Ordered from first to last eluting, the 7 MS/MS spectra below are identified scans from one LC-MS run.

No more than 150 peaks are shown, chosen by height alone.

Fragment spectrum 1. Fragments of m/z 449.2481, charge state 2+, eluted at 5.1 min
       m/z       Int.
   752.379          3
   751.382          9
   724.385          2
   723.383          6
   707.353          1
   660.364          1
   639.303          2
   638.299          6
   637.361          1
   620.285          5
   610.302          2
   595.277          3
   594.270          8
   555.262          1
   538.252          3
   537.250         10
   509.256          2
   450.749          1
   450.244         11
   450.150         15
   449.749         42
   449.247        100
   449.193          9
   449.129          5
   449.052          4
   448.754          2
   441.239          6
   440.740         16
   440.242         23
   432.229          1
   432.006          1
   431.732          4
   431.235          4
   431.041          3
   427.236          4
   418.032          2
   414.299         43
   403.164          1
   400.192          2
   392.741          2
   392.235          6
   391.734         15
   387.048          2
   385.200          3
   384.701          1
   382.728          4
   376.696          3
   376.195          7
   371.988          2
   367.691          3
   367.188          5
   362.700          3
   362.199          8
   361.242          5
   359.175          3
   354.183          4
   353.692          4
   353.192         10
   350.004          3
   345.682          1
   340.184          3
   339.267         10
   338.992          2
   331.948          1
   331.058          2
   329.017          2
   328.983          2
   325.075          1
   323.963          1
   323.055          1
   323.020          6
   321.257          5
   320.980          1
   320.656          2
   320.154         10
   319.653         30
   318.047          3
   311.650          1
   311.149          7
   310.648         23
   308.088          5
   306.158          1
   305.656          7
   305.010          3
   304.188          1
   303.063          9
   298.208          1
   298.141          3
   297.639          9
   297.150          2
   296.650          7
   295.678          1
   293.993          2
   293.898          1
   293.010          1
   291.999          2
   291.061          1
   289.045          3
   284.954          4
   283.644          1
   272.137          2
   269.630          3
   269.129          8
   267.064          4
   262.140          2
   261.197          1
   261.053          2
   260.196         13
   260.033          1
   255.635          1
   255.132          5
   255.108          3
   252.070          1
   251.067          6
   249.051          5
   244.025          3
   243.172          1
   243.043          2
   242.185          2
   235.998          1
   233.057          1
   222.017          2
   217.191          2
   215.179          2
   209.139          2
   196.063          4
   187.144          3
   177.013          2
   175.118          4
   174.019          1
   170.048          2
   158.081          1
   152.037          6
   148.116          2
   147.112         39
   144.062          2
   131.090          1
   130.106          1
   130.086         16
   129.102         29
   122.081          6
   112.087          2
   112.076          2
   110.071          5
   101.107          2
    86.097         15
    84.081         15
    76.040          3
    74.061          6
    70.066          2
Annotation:
449.247,precursor²⁺
449.749,precursor²⁺ 13C
147.112,y(1)
319.653,b(5)²⁺
129.102,y(1)-H2O
440.242,precursor-H2O²⁺
310.648,b(5)-H2O²⁺
130.086,y(1)-NH3
440.740,precursor-H2O²⁺ 13C
391.734,y(6)²⁺
86.097,immonium L/I
84.081,immonium K-NH3
260.196,y(2)
537.250,b(4)
320.154,b(5)²⁺ 13C
751.382,b(6)
269.129,b(4)²⁺
376.195,b(6)²⁺
311.149,b(5)-H2O²⁺ 13C
441.239,precursor-H2O²⁺ 13C2
74.061,immonium T
638.299,b(5)
392.235,y(6)²⁺ 13C
723.383,a(6)
367.188,b(6)-H2O²⁺
361.242,y(3)
620.285,b(5)-H2O
110.071,immonium H
382.728,y(6)-H2O²⁺
367.691,b(6)-H2O²⁺ 13C
752.379,b(6) 13C
538.252,b(4) 13C
376.696,b(6)²⁺ 13C
269.630,b(4)²⁺ 13C
255.108,b(2)-NH3
509.256,a(4)
400.192,b(3)
272.137,b(2)
148.116,y(1) 13C
724.385,a(6) 13C
320.656,b(5)²⁺ 13C2
392.741,y(6)²⁺ 13C2
112.087,immonium R-NH3
639.303,b(5) 13C
610.302,a(5)
242.185,y(2)-H2O
101.107,immonium K
311.650,b(5)-H2O²⁺ 13C2
131.090,y(1)-NH3 13C
130.106,y(1)-H2O 13C
261.197,y(2) 13C
243.172,y(2)-NH3
Putative IDs:
- DRQHTLK [confident]

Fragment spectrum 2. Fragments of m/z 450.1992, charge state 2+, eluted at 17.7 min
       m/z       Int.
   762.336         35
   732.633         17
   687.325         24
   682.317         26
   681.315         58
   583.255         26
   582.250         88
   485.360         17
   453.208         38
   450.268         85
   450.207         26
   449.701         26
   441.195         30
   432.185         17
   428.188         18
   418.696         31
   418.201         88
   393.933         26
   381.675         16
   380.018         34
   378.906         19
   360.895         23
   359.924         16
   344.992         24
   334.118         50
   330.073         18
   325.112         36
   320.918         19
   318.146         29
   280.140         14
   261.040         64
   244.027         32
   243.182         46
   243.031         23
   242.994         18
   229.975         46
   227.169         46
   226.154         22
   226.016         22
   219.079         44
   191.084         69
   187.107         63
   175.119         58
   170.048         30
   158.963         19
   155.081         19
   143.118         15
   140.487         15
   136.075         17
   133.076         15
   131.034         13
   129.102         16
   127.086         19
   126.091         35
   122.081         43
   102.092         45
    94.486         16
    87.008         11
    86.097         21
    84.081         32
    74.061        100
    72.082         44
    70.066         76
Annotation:
418.201,precursor-CH4SO²⁺
582.250,y(4)
191.084,a(2)
681.315,y(5)
175.119,y(1)
219.079,b(2)
72.082,immonium V
453.208,y(3)
441.195,precursor-H2O²⁺
318.146,b(3)
682.317,y(5) 13C
583.255,y(4) 13C
155.081,b(2)-CH4SO
136.075,immonium Y
Putative IDs:
- M[+15.9949]AVEYDR [probable]

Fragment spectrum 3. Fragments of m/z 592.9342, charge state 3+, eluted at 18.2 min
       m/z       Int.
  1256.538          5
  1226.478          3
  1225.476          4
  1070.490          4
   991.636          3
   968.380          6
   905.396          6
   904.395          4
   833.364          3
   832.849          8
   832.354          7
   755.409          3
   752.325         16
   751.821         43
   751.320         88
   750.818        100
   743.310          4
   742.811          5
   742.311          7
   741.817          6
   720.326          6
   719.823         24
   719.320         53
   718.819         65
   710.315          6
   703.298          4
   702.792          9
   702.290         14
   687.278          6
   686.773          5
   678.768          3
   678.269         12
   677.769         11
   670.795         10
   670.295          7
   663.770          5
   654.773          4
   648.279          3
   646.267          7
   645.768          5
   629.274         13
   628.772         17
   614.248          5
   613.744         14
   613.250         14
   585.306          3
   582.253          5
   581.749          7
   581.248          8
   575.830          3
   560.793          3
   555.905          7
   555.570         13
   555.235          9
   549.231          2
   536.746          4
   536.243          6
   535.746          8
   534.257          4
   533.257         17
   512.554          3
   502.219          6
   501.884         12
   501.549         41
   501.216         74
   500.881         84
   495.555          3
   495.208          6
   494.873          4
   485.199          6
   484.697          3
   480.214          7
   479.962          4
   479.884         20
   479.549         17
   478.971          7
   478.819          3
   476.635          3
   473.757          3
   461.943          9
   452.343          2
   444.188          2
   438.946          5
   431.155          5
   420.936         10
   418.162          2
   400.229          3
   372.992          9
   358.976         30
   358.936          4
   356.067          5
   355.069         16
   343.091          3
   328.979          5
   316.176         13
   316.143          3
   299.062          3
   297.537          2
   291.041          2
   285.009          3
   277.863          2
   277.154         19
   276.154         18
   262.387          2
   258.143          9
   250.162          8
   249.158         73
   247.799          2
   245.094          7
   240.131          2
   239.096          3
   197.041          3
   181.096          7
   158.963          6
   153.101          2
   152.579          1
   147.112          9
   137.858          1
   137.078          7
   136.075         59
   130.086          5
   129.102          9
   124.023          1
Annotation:
750.818,y(13)²⁺
751.320,y(13)²⁺ 13C
500.881,y(13)³⁺
501.216,y(13)³⁺ 13C
249.158,a(2)
718.819,y(13)-CH4SO²⁺
136.075,immonium Y
719.320,y(13)-CH4SO²⁺ 13C
751.821,y(13)²⁺ 13C2
501.549,y(13)³⁺ 13C2
719.823,y(13)-CH4SO²⁺ 13C2
277.154,b(2)
276.154,y(2)
533.257,y(5)
628.772,y(11)²⁺
752.325,y(13)²⁺ 13C3
702.290,y(12)²⁺
555.570,y(14)³⁺ 13C
629.274,y(11)²⁺ 13C
501.884,y(13)³⁺ 13C3
670.795,y(12)-CH4SO²⁺ 13C
258.143,y(2)-H2O
129.102,y(1)-H2O
555.235,y(14)³⁺
702.792,y(12)²⁺ 13C
147.112,y(1)
250.162,a(2) 13C
535.746,y(9)²⁺
832.849,y(14)²⁺ 13C
742.311,b(13)-H2O²⁺
670.295,y(12)-CH4SO²⁺
555.905,y(14)³⁺ 13C2
832.354,y(14)²⁺
137.078,immonium Y 13C
536.243,y(9)²⁺ 13C
741.817,y(13)-H2O²⁺
720.326,y(13)-CH4SO²⁺ 13C3
742.811,b(13)-H2O²⁺ 13C
1256.538,y(11)
431.155,internal PM[+15.9949]GE
130.086,y(1)-NH3
743.310,b(13)-H2O²⁺ 13C2
536.746,y(9)²⁺ 13C2
534.257,y(5) 13C
1070.490,y(9)
703.298,y(12)²⁺ 13C2
648.279,y(6)
Putative IDs:
- IYPM[+15.9949]GEHREDAGEEK [confident]

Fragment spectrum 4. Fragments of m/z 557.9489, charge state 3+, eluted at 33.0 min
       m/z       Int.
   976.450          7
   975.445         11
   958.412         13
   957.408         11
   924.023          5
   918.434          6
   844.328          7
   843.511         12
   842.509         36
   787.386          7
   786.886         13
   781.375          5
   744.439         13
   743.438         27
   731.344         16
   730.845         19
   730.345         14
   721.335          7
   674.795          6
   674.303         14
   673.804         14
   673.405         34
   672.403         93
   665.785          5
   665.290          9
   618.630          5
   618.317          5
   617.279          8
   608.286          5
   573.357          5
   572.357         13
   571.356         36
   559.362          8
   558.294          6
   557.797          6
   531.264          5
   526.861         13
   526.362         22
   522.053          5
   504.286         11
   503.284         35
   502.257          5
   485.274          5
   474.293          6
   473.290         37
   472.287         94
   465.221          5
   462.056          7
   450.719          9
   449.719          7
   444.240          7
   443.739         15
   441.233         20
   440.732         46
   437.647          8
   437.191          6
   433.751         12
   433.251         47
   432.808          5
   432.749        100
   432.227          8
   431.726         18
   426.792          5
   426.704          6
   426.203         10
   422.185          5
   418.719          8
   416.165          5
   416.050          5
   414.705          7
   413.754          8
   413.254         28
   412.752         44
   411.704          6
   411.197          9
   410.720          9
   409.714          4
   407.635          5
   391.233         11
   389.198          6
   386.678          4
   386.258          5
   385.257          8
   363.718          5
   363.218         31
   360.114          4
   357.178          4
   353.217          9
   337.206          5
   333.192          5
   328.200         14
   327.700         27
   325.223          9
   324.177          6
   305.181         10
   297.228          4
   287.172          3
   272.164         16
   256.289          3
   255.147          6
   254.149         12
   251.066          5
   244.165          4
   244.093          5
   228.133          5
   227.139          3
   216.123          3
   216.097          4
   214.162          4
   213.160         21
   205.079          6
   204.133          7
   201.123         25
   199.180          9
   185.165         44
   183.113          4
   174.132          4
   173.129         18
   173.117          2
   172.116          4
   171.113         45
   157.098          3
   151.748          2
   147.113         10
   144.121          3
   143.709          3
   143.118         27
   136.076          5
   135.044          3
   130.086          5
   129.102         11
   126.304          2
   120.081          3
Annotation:
185.165,a(2)
503.284,y(5)
213.160,b(2)
730.845,y(13)²⁺ 13C
731.344,y(13)²⁺ 13C2
674.303,y(12)²⁺ 13C
673.804,y(12)²⁺
730.345,y(13)²⁺
786.886,y(14)²⁺
129.102,y(1)-H2O
504.286,y(5) 13C
975.445,y(9)
305.181,y(3)
147.113,y(1)
450.719,y(8)-H2O²⁺
665.290,y(12)-NH3²⁺
787.386,y(14)²⁺ 13C
976.450,y(9) 13C
721.335,y(13)-H2O²⁺
204.133,y(2)
389.198,y(4)-NH3
918.434,y(8)
485.274,y(5)-H2O
618.317,y(6)
781.375,y(7)
136.076,immonium Y
130.086,y(1)-NH3
214.162,b(2) 13C
287.172,y(3)-H2O
Putative IDs:
- VLLNEQGHYDPTTGK [confident]

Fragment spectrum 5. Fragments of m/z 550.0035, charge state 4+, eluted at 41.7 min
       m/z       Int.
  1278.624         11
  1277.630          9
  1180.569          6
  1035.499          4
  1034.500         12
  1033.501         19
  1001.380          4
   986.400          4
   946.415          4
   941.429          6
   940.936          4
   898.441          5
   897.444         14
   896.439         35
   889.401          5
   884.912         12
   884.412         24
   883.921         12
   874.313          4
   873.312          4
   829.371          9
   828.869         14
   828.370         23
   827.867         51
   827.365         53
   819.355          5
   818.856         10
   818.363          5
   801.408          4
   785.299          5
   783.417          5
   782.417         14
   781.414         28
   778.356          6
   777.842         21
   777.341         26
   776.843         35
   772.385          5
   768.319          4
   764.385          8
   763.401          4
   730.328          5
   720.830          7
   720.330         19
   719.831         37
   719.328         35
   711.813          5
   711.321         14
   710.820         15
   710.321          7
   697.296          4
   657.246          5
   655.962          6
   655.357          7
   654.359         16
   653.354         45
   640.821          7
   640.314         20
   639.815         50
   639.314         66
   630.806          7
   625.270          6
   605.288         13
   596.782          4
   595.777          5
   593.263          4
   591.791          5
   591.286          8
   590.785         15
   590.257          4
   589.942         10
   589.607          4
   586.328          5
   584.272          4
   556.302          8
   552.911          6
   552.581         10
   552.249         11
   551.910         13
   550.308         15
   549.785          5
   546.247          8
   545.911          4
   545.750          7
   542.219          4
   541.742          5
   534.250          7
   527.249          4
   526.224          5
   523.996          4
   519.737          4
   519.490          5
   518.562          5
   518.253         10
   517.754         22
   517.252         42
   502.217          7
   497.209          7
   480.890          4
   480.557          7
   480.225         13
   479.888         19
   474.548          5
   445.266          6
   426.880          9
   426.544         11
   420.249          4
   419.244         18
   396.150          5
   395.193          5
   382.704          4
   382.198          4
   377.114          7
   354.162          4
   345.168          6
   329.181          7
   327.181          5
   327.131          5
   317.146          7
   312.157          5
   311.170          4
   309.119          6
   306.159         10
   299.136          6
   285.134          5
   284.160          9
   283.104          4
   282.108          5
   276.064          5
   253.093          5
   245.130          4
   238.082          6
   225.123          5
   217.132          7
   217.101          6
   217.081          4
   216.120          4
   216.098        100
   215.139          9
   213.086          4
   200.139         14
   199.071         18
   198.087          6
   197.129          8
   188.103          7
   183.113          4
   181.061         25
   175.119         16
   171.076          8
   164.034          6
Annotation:
216.098,b(2)
639.314,y(10)²⁺
827.365,y(13)²⁺
827.867,y(13)²⁺ 13C
639.815,y(10)²⁺ 13C
653.354,y(5)
517.252,y(8)²⁺
719.831,y(11)²⁺ 13C
896.439,y(7)
776.843,y(12)²⁺
719.328,y(11)²⁺
781.414,y(6)
777.341,y(12)²⁺ 13C
828.370,y(13)²⁺ 13C2
517.754,y(8)²⁺ 13C
777.842,y(12)²⁺ 13C2
640.314,y(10)²⁺ 13C2
1033.501,y(8)
479.888,y(11)³⁺
720.330,y(11)²⁺ 13C2
199.071,b(2)-NH3
419.244,y(3)
175.119,y(1)
654.359,y(5) 13C
590.785,y(9)²⁺
710.820,y(11)-NH3²⁺
897.444,y(7) 13C
828.869,y(13)²⁺ 13C3
711.321,y(11)-NH3²⁺ 13C
782.417,y(6) 13C
551.910,y(13)³⁺
480.225,y(11)³⁺ 13C
1034.500,y(8) 13C
426.544,y(10)³⁺
1278.624,y(10) 13C
552.249,y(13)³⁺ 13C
518.253,y(8)²⁺ 13C2
552.581,y(13)³⁺ 13C2
818.856,y(13)-NH3²⁺
306.159,y(2)
426.880,y(10)³⁺ 13C
1277.630,y(10)
215.139,internal LT
197.129,internal LT-H2O
556.302,y(4)
591.286,y(9)²⁺ 13C
764.385,y(6)-NH3
710.321,y(11)-H2O²⁺
329.181,internal TNL
630.806,y(10)-NH3²⁺
655.357,y(5) 13C2
377.114,internal TDC[+57.0215]
317.146,b(3)
720.830,y(11)²⁺ 13C3
480.557,y(11)³⁺ 13C2
188.103,a(2)
545.750,precursor-NH3⁴⁺
640.821,y(10)²⁺ 13C3
217.132,internal PF-CO
1180.569,y(9)
217.101,b(2) 13C
198.087,b(2)-H2O
552.911,y(13)³⁺ 13C3
345.168,y(8)³⁺
625.270,internal PFHDQ
941.429,y(15)²⁺ 13C
299.136,b(3)-H2O
819.355,y(13)-NH3²⁺ 13C
591.791,y(9)²⁺ 13C2
783.417,y(6) 13C2
898.441,y(7) 13C2
253.093,internal HD
285.134,internal FH
327.181,y(5)²⁺
818.363,y(13)-H2O²⁺
276.064,internal DC[+57.0215]
946.415,b(16)²⁺
940.936,y(15)²⁺
589.607,y(14)³⁺
420.249,y(3) 13C
217.081,internal TD
480.890,y(11)³⁺ 13C3
1035.499,y(8) 13C2
311.170,internal TNL-H2O
542.219,internal C[+57.0215]PFH
527.249,b(5)-NH3
245.130,internal PF
Putative IDs:
- SQTNLTDC[+57.0215]PFHDQPHLMR [confident]

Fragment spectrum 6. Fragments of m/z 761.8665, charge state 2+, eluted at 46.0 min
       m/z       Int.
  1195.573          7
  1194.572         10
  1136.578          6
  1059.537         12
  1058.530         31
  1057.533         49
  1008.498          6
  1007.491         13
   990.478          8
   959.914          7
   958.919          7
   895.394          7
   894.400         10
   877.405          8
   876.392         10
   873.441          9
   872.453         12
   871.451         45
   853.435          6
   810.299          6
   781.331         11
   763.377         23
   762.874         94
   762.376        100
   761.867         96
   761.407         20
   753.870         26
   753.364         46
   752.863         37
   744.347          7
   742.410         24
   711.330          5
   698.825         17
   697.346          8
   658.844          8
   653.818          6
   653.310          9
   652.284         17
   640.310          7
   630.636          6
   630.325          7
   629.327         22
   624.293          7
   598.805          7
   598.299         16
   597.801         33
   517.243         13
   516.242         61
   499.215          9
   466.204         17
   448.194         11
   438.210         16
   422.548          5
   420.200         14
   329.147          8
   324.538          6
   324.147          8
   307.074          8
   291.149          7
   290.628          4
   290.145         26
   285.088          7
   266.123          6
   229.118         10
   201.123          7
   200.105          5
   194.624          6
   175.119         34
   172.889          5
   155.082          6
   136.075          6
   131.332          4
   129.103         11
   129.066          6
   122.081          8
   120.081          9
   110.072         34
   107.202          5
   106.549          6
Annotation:
761.867,precursor²⁺
516.242,y(4)
1057.533,y(8)
753.364,precursor-NH3²⁺
871.451,y(7)
752.863,precursor-H2O²⁺
175.119,y(1)
110.072,immonium H
597.801,y(9)²⁺
1058.530,y(8) 13C
290.145,y(2)
753.870,precursor-NH3²⁺ 13C
742.410,y(6)
629.327,y(5)
466.204,b(4)
652.284,b(5)
598.299,y(9)²⁺ 13C
438.210,a(4)
1007.491,b(8)
517.243,y(4) 13C
1059.537,y(8) 13C2
872.453,y(7) 13C
781.331,b(6)
448.194,b(4)-H2O
894.400,b(7)
876.392,b(7)-H2O
499.215,y(4)-NH3
653.310,y(10)-NH3²⁺
990.478,b(8)-NH3
697.346,y(11)²⁺
324.147,internal HW
329.147,b(3)
598.805,y(9)²⁺ 13C2
291.149,y(2) 13C
624.293,a(5)
630.325,y(5) 13C
1008.498,b(8) 13C
853.435,y(7)-H2O
653.818,y(10)-NH3²⁺ 13C
266.123,internal QH
200.105,internal AQ
Putative IDs:
- EAQHWELLPEDR [confident]

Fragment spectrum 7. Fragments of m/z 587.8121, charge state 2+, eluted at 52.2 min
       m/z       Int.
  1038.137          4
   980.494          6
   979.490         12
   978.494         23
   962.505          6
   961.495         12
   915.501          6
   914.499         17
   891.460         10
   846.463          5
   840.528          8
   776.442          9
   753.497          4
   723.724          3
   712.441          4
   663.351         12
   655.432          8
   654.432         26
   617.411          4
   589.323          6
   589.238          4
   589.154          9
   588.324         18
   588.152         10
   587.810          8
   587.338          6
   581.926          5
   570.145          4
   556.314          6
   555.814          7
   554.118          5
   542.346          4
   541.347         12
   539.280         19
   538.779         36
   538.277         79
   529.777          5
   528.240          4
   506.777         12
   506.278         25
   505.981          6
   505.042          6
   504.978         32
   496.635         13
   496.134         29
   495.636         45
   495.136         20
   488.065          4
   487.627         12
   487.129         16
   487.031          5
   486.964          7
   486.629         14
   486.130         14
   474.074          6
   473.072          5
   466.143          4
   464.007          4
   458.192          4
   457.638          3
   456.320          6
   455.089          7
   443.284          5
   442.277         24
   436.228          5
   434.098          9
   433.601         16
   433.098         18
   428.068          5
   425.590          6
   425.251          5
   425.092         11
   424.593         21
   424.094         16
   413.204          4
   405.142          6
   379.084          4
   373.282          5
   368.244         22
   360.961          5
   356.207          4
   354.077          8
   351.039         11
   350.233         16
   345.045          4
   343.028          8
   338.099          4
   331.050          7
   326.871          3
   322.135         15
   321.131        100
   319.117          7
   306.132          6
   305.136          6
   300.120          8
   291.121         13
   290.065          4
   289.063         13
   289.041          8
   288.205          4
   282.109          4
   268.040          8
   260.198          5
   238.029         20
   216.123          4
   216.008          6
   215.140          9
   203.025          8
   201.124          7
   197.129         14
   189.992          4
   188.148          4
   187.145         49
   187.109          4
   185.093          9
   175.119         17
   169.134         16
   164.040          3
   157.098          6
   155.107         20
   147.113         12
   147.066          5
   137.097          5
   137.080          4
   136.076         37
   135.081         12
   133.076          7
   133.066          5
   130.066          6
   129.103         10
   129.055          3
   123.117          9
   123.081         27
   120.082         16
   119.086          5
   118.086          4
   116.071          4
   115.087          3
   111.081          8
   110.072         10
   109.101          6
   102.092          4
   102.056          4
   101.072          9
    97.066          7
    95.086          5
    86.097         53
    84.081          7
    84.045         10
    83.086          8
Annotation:
538.277,y(9)²⁺
86.097,immonium L/I
538.779,y(9)²⁺ 13C
506.278,y(9)-CH4SO²⁺
978.494,y(8)
539.280,y(9)²⁺ 13C2
175.119,y(1)
914.499,y(8)-CH4SO
169.134,a(2)
197.129,b(2)
979.490,y(8) 13C
506.777,y(9)-CH4SO²⁺ 13C
663.351,y(5)
891.460,y(7)
776.442,y(6)
587.810,precursor²⁺
555.814,precursor-CH4SO²⁺
556.314,precursor-CH4SO²⁺ 13C
980.494,y(8) 13C2
915.501,y(8)-CH4SO 13C
712.441,y(6)-CH4SO
288.205,y(2)
Putative IDs:
- VPSDLDM[+15.9949]LLR [confident]

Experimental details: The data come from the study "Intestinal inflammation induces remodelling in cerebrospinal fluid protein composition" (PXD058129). Species of origin: Mus musculus. Mice with colitis induced by dextran sodium sulfate were compared with control mice to test how peripheral intestinal inflammation changes cerebrospinal fluid protein composition. Label-free proteomics was run on single-animal CSF samples. Sample details: material: cerebrospinal fluid; extract: ENRICH-iST bead enrichment. Digested with trypsin. Instrument: Q Exactive.